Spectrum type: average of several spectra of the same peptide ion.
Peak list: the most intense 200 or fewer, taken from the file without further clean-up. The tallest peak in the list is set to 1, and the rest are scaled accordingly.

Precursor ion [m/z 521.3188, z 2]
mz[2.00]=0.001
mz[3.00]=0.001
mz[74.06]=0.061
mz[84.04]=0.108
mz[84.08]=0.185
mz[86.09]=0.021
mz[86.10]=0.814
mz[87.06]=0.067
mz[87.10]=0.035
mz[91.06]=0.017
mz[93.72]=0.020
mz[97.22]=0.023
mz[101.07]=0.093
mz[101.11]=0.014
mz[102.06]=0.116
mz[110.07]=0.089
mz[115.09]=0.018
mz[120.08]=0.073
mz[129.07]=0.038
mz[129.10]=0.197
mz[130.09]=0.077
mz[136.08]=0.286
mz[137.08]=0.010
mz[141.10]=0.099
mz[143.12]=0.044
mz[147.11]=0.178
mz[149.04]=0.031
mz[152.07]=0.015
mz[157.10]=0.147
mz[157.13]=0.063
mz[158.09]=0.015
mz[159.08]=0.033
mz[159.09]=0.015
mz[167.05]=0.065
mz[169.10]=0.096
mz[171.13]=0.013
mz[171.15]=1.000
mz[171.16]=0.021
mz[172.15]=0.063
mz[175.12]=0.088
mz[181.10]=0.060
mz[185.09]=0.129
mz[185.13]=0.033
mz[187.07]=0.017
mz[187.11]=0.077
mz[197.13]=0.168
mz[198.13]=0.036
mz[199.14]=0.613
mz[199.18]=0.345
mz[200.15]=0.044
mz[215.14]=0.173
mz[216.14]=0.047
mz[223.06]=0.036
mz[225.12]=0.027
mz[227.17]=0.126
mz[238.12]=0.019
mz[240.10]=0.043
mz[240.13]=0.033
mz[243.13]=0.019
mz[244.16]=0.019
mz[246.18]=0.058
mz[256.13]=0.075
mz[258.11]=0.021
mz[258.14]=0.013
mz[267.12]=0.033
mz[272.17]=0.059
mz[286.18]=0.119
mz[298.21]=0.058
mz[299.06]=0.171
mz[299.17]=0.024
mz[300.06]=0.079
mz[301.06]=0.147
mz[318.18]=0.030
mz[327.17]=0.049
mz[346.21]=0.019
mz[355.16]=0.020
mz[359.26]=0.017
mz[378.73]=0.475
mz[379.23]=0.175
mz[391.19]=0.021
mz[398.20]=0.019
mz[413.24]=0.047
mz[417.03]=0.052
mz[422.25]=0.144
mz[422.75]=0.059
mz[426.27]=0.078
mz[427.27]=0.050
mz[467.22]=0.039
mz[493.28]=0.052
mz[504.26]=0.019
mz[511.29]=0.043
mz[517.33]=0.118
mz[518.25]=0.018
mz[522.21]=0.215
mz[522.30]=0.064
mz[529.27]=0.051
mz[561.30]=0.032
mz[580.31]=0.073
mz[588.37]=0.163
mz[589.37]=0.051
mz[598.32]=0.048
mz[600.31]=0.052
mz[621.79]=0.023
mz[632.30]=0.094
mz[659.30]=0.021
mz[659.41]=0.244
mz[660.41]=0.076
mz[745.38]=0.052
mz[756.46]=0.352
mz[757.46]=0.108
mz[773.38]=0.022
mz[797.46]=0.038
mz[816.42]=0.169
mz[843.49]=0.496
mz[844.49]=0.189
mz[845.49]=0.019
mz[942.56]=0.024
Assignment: VVSPAAGTIVK
Conf.: secure
Competing matches: none in contention
Modifications: none
Molecular formula: C47H84N12O14
Bond coverage: 9 of 10
Taxon: Escherichia coli
Fragment annotation: immonium T = 74.06, immonium K-NH3 = 84.08, immonium L/I = 86.10, immonium L/I iso1 = 87.10, internal AG-CO = 101.07, immonium K = 101.11, internal AG = 129.07, y1-H2O = 129.10, y1-NH3 = 130.09, internal PA-CO = 141.10, y1 = 147.11, internal SP-CO = 157.10, internal GT = 159.08, internal PA = 169.10, a2 = 171.15, a2 iso1 = 172.15, internal SP = 185.09, internal VS = 187.11, internal TI-H2O = 197.13, internal TI-H2O iso1 = 198.13, b2 = 199.14, b2 iso1 = 200.15, internal TI = 215.14, internal TI iso1 = 216.14, internal SPA-H2O = 238.12, internal PAA = 240.13, y2 = 246.18, internal SPA = 256.13, b3 = 286.18, internal SPAA = 327.17, y3 = 359.26, y8^2+ = 378.73, y8^2+ iso1 = 379.23, internal PAAGT = 398.20, y9-H2O^2+ = 413.24, y9^2+ = 422.25, y9^2+ iso1 = 422.75, internal PAAGTI = 511.29, y5 = 517.33, y6 = 588.37, y6 iso1 = 589.37, y7 = 659.41, y7 iso1 = 660.41, y8 = 756.46, y8 iso1 = 757.46, y9 = 843.49, y9 iso1 = 844.49, y9 iso2 = 845.49, y10 = 942.56

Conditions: This sample is of Escherichia coli origin. Fragmented by HCD.